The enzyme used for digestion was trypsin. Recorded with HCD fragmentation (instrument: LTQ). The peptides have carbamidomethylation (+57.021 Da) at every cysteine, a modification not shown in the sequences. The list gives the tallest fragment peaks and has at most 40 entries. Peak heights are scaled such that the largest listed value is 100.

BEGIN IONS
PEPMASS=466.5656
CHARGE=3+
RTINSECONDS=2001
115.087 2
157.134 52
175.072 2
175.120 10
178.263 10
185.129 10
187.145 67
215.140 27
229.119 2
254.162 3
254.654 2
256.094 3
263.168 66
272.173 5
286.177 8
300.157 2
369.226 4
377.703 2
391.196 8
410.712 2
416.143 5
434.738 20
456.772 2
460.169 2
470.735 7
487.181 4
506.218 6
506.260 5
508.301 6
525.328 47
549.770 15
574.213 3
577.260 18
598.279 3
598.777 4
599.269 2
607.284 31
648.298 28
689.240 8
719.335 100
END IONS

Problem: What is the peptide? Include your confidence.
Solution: AIDSAGENDPRPR, probability 99%

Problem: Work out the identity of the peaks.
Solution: {"y1+": 175.12, "y2+": 272.17, "y4+": 525.33, "y4++": 263.17, "y6++": 377.70, "y8++": 470.74, "y9++": 506.26, "y10++": 549.77, "y11++": 607.28, "b2+": 185.13, "b3+": 300.16, "y2-H2O+": 254.16, "y4-NH3+": 508.30, "y4-NH3++": 254.65, "y11-H2O++": 598.28, "y11-NH3++": 598.78, "a2+": 157.13, "internal-ID": 229.12, "internal-GEND": 416.14}
Likely interfering peptide: TLAAADTDR/2 at m/z 467.24, with b2+ 215.14, b3+ 286.18, y3+ 391.20, y5+ 577.26, y6+ 648.30, y7+ 719.34